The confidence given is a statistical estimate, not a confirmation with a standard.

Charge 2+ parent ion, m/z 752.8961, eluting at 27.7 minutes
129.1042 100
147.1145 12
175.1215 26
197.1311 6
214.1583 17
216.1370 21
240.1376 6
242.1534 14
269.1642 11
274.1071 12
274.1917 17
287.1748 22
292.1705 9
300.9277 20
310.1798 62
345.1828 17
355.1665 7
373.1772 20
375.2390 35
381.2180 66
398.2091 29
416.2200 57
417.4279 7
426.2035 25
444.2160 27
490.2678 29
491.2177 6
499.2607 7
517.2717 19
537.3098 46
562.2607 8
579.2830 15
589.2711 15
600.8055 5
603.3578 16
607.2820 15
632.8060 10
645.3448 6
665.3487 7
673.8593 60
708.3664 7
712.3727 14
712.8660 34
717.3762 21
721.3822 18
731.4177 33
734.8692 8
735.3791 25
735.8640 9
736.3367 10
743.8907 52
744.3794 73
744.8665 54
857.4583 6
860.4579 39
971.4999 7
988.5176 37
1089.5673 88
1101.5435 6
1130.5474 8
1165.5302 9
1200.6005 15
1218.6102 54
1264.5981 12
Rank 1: ASKETQEQIDTVR (prob. 99%)
Mods: none; Chemical formula: C61H105N19O25; Monoisotopic mass: 1503.7529 Da; Error: +16.4 ppm; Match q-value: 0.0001; Source protein: CAP-Gly protein (RAK27_13375, A0AAW9K871); Location: 271-283; Organism: Carnobacterium maltaromaticum; Observed mass: 1503.778 Da
Interpreted peaks:
* 175.1215 = y1+
* 214.1583 = int QI-CO
* 216.1370 = int SK
* 242.1534 = int QI
* 269.1642 = b3-H2O+
* 274.1917 = y2+
* 287.1748 = b3+
* 345.1828 = int SKE
* 375.2390 = y3+
* 398.2091 = b4-H2O+
* 416.2200 = b4+
* 490.2678 = y4+
* 499.2607 = b5-H2O+
* 517.2717 = b5+
* 600.8055 = y10-H2O++
* 603.3578 = y5+
* 665.3487 = y11-NH3++
* 673.8593 = y11++
* 708.3664 = y12-H2O++
* 717.3762 = y12++
* 731.4177 = y6+
* 743.8907 = precursor-H2O++
* 744.3794 = precursor-NH3++
* 860.4579 = y7+
* 971.4999 = y8-NH3+
* 988.5176 = y8+
* 1089.5673 = y9+
* 1130.5474 = b10+
* 1200.6005 = y10-H2O+
* 1218.6102 = y10+

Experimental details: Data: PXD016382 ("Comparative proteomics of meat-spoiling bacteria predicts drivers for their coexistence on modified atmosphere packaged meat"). Sample details: material: bacterial cells; medium: meat simulation medium; time: exponential growth phase. Cleavage enzyme: trypsin. MS2 spectra: HCD, acquired on Q Exactive HF-X.